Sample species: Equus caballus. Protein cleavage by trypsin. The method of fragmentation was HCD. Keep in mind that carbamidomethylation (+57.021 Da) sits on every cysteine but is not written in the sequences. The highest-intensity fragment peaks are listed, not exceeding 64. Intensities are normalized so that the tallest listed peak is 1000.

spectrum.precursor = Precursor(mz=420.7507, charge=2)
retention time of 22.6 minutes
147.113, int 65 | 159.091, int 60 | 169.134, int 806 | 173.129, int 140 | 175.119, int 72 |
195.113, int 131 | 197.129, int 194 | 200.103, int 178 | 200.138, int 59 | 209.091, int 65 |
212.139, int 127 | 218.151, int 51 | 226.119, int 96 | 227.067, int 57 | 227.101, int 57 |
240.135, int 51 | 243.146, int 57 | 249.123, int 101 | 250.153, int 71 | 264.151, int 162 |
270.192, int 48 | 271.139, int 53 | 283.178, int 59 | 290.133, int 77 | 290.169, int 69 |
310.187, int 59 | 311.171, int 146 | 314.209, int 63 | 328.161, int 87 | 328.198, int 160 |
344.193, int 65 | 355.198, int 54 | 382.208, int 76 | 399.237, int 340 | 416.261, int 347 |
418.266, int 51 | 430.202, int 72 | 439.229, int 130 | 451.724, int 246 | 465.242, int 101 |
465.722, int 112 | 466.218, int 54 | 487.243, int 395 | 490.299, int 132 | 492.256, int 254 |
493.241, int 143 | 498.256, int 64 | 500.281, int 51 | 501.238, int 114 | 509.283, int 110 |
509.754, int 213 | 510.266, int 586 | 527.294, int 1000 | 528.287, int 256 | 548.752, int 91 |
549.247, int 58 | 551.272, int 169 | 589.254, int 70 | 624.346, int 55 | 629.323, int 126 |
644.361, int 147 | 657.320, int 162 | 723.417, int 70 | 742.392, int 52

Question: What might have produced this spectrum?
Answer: KAQAQPVV
Chance of being right: 99%
Other possibilities: none found

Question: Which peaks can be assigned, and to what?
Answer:
  200.138 b2
  264.151 b5^2
  271.139 int AQA
  310.187 b3-H2O
  311.171 b3-NH3
  314.209 y3
  328.161 int QAQ
  328.198 b3
  382.208 b4-NH3
  399.237 b4
  509.283 b5-H2O
  510.266 b5-NH3
  527.294 b5
  624.346 b6
  723.417 b7